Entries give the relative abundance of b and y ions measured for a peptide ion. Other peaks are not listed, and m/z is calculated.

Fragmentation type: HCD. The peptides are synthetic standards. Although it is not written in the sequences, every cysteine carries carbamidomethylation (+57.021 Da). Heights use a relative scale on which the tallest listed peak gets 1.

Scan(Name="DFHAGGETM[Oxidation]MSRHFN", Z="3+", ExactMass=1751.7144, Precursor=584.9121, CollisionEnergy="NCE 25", x=np.array([133.061,263.103,280.129,400.162,471.199,520.226,585.242,641.769,660.321,668.774,677.287,714.284,737.304,745.817,791.362]), y=np.array([0.069,0.029,0.019,0.083,0.040,0.019,1.000,0.076,0.022,0.028,0.146,0.025,0.076,0.051,0.018]), annotation=["y1","b2","y2","b3","b4","y8²⁺","b6","y11²⁺","y5","b12²⁺","y12²⁺","b7","b13²⁺","y13²⁺","y6"])

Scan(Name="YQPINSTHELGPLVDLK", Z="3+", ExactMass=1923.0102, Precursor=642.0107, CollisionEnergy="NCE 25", x=np.array([147.113,260.197,292.129,342.718,371.229,375.224,389.182,471.227,474.292,502.266,535.749,560.822,611.346,620.801,654.862,684.429,711.883,725.870,741.451,768.425,804.389,816.951,832.918,854.535,880.981,983.577,1120.636,1221.684,1308.716,1422.759]), y=np.array([0.007,0.038,0.212,0.002,0.001,0.012,0.001,0.001,0.003,0.001,0.001,0.003,0.001,0.001,0.005,0.008,0.038,0.001,0.019,0.014,0.001,1.000,0.001,0.012,0.002,0.008,0.009,0.002,0.002,0.002]), annotation=["y1","y2","b2","y6²⁺","y7²⁺","y3","b3","b8²⁺","y4","b4","b9²⁺","y10²⁺","y11²⁺","b11²⁺","y12²⁺","y6","y13²⁺","b13²⁺","y7","y14²⁺","b7","y15²⁺","b15²⁺","y8","y16²⁺","y9","y10","y11","y12","y13"])

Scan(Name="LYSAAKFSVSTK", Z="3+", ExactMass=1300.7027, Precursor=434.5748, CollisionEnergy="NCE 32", x=np.array([147.113,248.160,277.155,335.193,364.187,398.732,434.250,434.261,469.769,513.285,521.293,578.306,594.817,668.361,796.456,867.493,938.531,1025.563]), y=np.array([0.330,0.167,0.122,0.194,0.015,0.096,0.451,0.451,0.212,1.000,0.241,0.021,0.396,0.509,0.172,0.157,0.053,0.023]), annotation=["y1","y2","b2","y3","b3","y7²⁺","y8²⁺","y4","y9²⁺","y10²⁺","y5","b11²⁺","y11²⁺","y6","y7","y8","y9","y10"])

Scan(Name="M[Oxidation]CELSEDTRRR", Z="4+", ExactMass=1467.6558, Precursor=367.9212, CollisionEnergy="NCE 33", x=np.array([163.112,166.114,175.119,196.794,235.137,244.164,278.151,294.688,307.162,308.073,344.856,352.202,416.723,437.116,460.239,516.781,550.200,581.302]), y=np.array([0.007,0.017,0.504,0.953,0.131,0.027,0.053,0.684,0.278,0.264,0.078,0.266,0.265,0.323,1.000,0.170,0.020,0.016]), annotation=["y3³⁺","y2²⁺","y1","y4³⁺","y5³⁺","y3²⁺","y6³⁺","y4²⁺","y7³⁺","b2","y8³⁺","y5²⁺","y6²⁺","b3","y7²⁺","y8²⁺","b4","y9²⁺"])

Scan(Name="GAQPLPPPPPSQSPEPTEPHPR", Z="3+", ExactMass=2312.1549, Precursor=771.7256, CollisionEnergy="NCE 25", x=np.array([129.066,175.119,253.645,257.124,272.172,354.177,409.231,417.217,467.261,481.738,506.283,530.265,564.314,573.781,635.326,637.810,661.367,729.852,736.374,758.420,778.379,826.905,833.426,855.472,875.431,923.958,962.469,980.500,1021.503,1029.026,1039.557,1059.522,1146.554,1167.616,1254.648,1274.612,1361.644,1458.697,1480.743,1555.750,1652.803]), y=np.array([0.027,0.015,0.039,0.044,0.141,0.670,0.022,0.425,0.077,0.015,0.246,0.692,0.874,0.249,0.033,0.047,0.202,0.052,0.035,0.138,0.245,0.288,0.515,0.069,1.000,0.249,0.068,0.191,0.050,0.024,0.060,0.506,0.146,0.079,0.209,0.027,0.038,0.078,0.053,0.028,0.011]), annotation=["b2","y1","y4²⁺","b3","y2","b4","y3","y7²⁺","b5","y8²⁺","y4","y9²⁺","b6","y10²⁺","y5","y11²⁺","b7","y13²⁺","y6","b8","y14²⁺","y15²⁺","y7","b9","y16²⁺","y17²⁺","y8","y18²⁺","b20²⁺","y19²⁺","b11","y9","y10","b12","b13","y11","y12","y13","b15","y14","y15"])

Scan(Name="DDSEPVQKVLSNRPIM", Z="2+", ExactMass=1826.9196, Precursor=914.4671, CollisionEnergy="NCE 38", x=np.array([231.061,318.093,360.195,447.136,516.296,593.342,630.339,691.403,717.371,830.455,929.524,1057.619,1185.677,1284.746,1381.798]), y=np.array([0.532,0.361,0.167,0.086,0.121,0.098,0.138,0.213,0.580,0.954,1.000,0.868,0.624,0.194,0.612]), annotation=["b2","b3","y3","b4","y4","y10²⁺","y5","y12²⁺","y6","y7","y8","y9","y10","y11","y12"])

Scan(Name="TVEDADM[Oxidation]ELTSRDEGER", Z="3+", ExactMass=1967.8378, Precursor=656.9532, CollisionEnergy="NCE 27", x=np.array([175.119,201.123,330.166,361.183,424.696,445.193,475.220,490.226,531.762,596.284,669.801,727.315,762.833,820.347,884.868,934.402]), y=np.array([0.014,0.211,0.019,0.011,0.009,0.010,0.024,0.032,0.020,0.022,0.057,0.064,0.115,0.223,1.000,0.026]), annotation=["y1","b2","b3","y3","y7²⁺","b4","y8²⁺","y4","y9²⁺","y10²⁺","y11²⁺","y12²⁺","y13²⁺","y14²⁺","y15²⁺","y16²⁺"])

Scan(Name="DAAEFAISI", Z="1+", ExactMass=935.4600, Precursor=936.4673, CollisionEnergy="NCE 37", x=np.array([132.102,187.071,219.134,258.108,387.151,534.219,605.257]), y=np.array([0.017,0.777,0.113,1.000,0.676,0.221,0.072]), annotation=["y1","b2","y2","b3","b4","b5","b6"])

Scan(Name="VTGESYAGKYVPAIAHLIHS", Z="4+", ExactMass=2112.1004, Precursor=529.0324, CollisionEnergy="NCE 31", x=np.array([106.050,201.123,235.142,243.109,258.145,303.672,320.187,339.190,356.193,387.187,395.732,431.251,447.222,450.263,469.277,479.777,492.949,528.753,529.311,547.303,576.314,578.288,606.336,610.843,619.328,638.335,670.027,672.018,674.890,677.373,703.401,738.920,790.457,820.451,861.494,863.967,893.436,928.489,956.999,958.547,1056.500,1155.568,1220.679]), y=np.array([0.048,0.568,0.058,0.340,0.004,0.175,0.013,0.186,0.127,0.009,0.132,0.035,0.006,0.009,0.140,1.000,0.027,0.026,0.165,0.053,0.179,0.009,0.286,0.036,0.065,0.612,0.009,0.443,0.030,0.312,0.104,0.113,0.118,0.065,0.092,0.116,0.009,0.021,0.019,0.442,0.139,0.007,0.029]), annotation=["y1","b2","y4²⁺","y2","b3","y5²⁺","y9³⁺","y6²⁺","y3","b4","y7²⁺","y8²⁺","b9²⁺","y12³⁺","y4","y9²⁺","y14³⁺","b10²⁺","y10²⁺","y15³⁺","y16³⁺","b11²⁺","y5","y11²⁺","y17³⁺","y18³⁺","b19³⁺","y19³⁺","y12²⁺","y6","y13²⁺","y14²⁺","y7","y15²⁺","y8","y16²⁺","b9","y17²⁺","y18²⁺","y9","b10","b11","y11"])

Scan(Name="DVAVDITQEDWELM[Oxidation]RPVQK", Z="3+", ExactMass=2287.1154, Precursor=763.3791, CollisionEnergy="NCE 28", x=np.array([147.113,215.103,286.140,385.208,471.293,500.235,601.821,627.394,659.335,723.856,774.429,787.885,838.409,887.513,894.951,909.422,952.465,1001.999,1037.517,1202.635,1317.662,1574.763]), y=np.array([0.134,0.693,0.750,0.086,0.069,0.136,0.043,0.061,0.035,0.040,0.066,0.105,0.476,0.072,0.277,0.059,1.000,0.487,0.834,0.069,0.044,0.041]), annotation=["y1","b2","b3","b4","y4","b5","y9²⁺","y5","y10²⁺","y11²⁺","y6","y12²⁺","y13²⁺","y7","y14²⁺","b15²⁺","y15²⁺","y16²⁺","y17²⁺","y9","y10","y12"])

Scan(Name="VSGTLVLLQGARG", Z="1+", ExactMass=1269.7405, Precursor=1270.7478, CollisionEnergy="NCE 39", x=np.array([187.108,232.140,244.129,303.178,345.177,360.199,458.261,488.258,557.329,601.342,670.413,714.426]), y=np.array([0.117,0.097,0.073,0.059,0.381,0.158,1.000,0.185,0.316,0.096,0.184,0.114]), annotation=["b2","y2","b3","y3","b4","y4","b5","y5","b6","y6","b7","y7"])

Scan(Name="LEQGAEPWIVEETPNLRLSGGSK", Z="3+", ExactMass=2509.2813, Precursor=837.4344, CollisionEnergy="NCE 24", x=np.array([147.113,243.134,371.193,499.251,694.362,743.897,800.439,942.005,1006.526,1042.045,1070.555,1129.632,1134.585]), y=np.array([0.034,0.265,0.107,0.058,0.100,0.262,0.174,1.000,0.342,0.186,0.557,0.048,0.353]), annotation=["y1","b2","b3","b5","y13²⁺","y14²⁺","y15²⁺","y17²⁺","y18²⁺","y19²⁺","y20²⁺","y11","y21²⁺"])

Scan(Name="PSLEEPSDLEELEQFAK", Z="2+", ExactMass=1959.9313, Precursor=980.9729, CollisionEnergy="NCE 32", x=np.array([147.113,185.092,218.150,298.176,365.218,427.219,493.277,556.261,622.320,703.346,735.404,855.373,864.446,968.457,993.489,1097.500,1106.573,1221.600,1226.542,1308.632,1405.685,1534.727,1663.770]), y=np.array([0.088,0.382,0.108,0.273,0.120,0.447,0.158,0.421,0.153,0.125,0.149,0.046,0.136,0.030,0.120,0.022,0.143,0.072,0.059,0.098,1.000,0.165,0.099]), annotation=["y1","b2","y2","b3","y3","b4","y4","b5","y5","y12²⁺","y6","b8","y7","b9","y8","b10","y9","y10","b11","y11","y12","y13","y14"])